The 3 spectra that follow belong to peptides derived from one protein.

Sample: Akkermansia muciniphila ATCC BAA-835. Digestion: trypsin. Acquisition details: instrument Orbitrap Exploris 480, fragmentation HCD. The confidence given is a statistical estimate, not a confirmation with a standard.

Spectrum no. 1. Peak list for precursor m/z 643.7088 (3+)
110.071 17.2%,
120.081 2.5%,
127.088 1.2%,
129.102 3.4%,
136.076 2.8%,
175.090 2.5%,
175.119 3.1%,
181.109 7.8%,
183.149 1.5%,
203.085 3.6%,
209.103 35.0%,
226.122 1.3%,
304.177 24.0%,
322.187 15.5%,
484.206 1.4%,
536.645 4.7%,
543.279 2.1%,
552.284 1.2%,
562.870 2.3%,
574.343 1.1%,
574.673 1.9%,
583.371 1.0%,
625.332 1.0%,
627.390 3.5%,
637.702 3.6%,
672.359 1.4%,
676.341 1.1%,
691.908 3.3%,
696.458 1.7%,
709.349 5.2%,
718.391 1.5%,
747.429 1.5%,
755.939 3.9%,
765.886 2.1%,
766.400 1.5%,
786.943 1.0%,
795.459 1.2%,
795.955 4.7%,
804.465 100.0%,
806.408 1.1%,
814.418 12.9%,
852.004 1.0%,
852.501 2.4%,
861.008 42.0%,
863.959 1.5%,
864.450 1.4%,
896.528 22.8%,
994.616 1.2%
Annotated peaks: 804.465 is y14++, 861.008 is y15++, 209.103 is b2+, 304.177 is b3-H2O+, 896.528 is y16++, 110.071 is Imm-H, 322.187 is b3+, 181.109 is a2+, 536.645 is y14+++, 795.955 is y14-NH3++, 755.939 is y13++, 637.702 is parent-H2O+++, 627.390 is y11++, 691.908 is y12++, 175.119 is y1+, 852.501 is y15-NH3++, 562.870 is y10++, 574.673 is y15+++ M+1, 696.458 is y6-NH3+, 747.429 is y13-NH3++, 484.206 is internal-PQEE, 795.459 is y14-H2O++, 552.284 is b10++, 994.616 is y9-NH3+, 574.343 is y15+++, 676.341 is b6+, 852.004 is y15-H2O++, 583.371 is y5-NH3+
Assignment: HALPQEEINALLVRLGR (very strong)

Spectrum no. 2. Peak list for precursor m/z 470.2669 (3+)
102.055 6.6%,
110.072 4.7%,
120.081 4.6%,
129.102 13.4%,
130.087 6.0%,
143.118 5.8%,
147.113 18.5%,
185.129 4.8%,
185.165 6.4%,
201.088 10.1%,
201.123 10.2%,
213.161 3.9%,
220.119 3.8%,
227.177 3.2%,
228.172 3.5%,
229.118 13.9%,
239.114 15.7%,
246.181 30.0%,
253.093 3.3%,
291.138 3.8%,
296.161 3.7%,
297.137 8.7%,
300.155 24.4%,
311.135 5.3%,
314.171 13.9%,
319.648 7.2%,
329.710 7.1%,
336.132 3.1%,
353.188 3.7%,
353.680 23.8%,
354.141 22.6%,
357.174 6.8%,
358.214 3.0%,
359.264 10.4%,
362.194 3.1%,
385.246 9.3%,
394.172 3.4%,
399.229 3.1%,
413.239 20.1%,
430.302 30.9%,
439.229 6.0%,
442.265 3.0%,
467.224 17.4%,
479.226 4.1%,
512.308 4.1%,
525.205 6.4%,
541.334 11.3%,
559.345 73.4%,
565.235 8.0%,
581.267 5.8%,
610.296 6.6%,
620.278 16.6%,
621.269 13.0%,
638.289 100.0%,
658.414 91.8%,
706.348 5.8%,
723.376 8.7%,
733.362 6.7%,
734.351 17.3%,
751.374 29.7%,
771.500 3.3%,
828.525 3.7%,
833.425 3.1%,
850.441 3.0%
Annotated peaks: 638.289 is b6+, 658.414 is y6+, 559.345 is y5+, 430.302 is y4+, 246.181 is y2+, 751.374 is b7+, 300.155 is internal-VEA, 354.141 is b3+, 413.239 is internal-LVEA, 147.113 is y1+, 467.224 is b4+, 734.351 is b7-NH3+, 620.278 is b6-H2O+, 239.114 is b2+, 229.118 is internal-DI, 314.171 is internal-EAI, 129.102 is y1-H2O+, 621.269 is b6-NH3+, 541.334 is y5-H2O+, 359.264 is y3+, 201.123 is internal-DI-CO, 201.088 is internal-EA, 723.376 is a7+, 319.648 is b6++, 329.710 is y6++, 733.362 is b7-H2O+, 102.055 is Imm-E, 610.296 is a6+, 185.165 is internal-LV-CO, 130.087 is y1-NH3+, 439.229 is a4+, 581.267 is b5+, 311.135 is b6-NH3++, 185.129 is internal-AI, 110.072 is Imm-H, 213.161 is internal-LV, 291.138 is b5++, 828.525 is y8+, 296.161 is internal-EAI-H2O, 228.172 is y2-H2O+, 253.093 is internal-HD, 771.500 is y7+, 336.132 is b3-H2O+, 850.441 is b8+
Assignment: THDINGLVEAIVK (very strong)

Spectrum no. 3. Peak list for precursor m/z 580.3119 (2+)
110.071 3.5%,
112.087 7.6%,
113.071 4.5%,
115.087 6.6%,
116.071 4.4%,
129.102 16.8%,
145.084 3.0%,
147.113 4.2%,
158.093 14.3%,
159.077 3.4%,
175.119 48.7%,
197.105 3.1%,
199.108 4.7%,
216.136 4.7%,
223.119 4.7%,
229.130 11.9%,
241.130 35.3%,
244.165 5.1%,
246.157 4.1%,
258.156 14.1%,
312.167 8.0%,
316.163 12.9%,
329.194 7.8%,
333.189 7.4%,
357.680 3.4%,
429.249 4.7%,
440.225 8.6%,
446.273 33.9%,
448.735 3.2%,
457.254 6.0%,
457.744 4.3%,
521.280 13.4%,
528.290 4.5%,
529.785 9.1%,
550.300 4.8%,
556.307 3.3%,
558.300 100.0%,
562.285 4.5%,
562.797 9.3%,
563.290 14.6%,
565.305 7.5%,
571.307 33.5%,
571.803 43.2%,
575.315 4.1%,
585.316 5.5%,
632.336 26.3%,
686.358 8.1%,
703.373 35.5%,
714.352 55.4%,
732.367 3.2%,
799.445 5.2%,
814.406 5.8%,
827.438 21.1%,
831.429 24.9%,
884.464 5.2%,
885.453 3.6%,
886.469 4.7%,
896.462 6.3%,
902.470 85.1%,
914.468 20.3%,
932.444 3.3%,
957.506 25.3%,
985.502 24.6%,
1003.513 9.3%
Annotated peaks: 902.470 is y9+, 714.352 is b7+, 175.119 is y1+, 571.803 is parent-NH3++, 703.373 is y7+, 241.130 is b2-NH3+, 446.273 is y4+, 571.307 is parent-H2O++, 632.336 is y6+, 957.506 is a10+, 831.429 is y8+, 985.502 is b10+, 827.438 is b8+, 914.468 is b9+, 158.093 is y1-NH3+, 258.156 is b2+, 521.280 is y10-NH3++, 316.163 is y3-NH3+, 229.130 is y2-NH3+, 529.785 is y10++, 440.225 is b4-NH3+, 686.358 is a7+, 312.167 is b3-NH3+, 329.194 is b3+, 112.087 is Imm-R-NH3, 333.189 is y3+, 896.462 is b9-H2O+, 457.254 is b4+, 814.406 is y8-NH3+, 585.316 is b6+, 799.445 is a8+, 884.464 is y9-H2O+, 886.469 is a9+, 429.249 is y4-NH3+, 528.290 is b5+, 457.744 is b9++, 575.315 is y5+, 246.157 is y2+, 159.077 is internal-SA, 357.680 is b7++, 448.735 is b9-H2O++
Assignment: TRAQAGELSAR (very strong)

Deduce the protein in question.
uroporphyrinogen-III C-methyltransferase (Amuc_0896, B2UQJ4).

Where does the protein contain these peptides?
HALPQEEINALLVRLGR (63-79), TRAQAGELSAR (262-272), THDINGLVEAIVK (490-502).

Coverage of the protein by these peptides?
41 of 506 residues covered (8%).